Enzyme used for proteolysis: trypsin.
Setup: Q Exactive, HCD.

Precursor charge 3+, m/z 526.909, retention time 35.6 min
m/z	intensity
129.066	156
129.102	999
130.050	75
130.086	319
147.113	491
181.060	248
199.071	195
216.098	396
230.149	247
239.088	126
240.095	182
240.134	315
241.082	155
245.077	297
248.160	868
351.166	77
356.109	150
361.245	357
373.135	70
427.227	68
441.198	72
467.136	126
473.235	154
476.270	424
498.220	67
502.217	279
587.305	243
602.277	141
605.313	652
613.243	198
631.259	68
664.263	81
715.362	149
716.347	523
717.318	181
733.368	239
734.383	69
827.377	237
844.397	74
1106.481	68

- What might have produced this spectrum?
  SQKEEDEQEDLTK
Certainty: secure
Lower-ranked matches: none

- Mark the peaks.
  y1-H2O = 129.10, y1-NH3 = 130.09, y1 = 147.11, b2-NH3 = 199.07, b2 = 216.10, y2-H2O = 230.15, int ED = 245.08, y2 = 248.16, y3 = 361.25, int DEQ = 373.14, b4 = 473.24, y4 = 476.27, int KEED = 502.22, y5-H2O = 587.31, b5 = 602.28, y5 = 605.31, y6-H2O = 715.36, y6-NH3 = 716.35, y6 = 733.37, y7-H2O = 844.40, y9 = 1106.48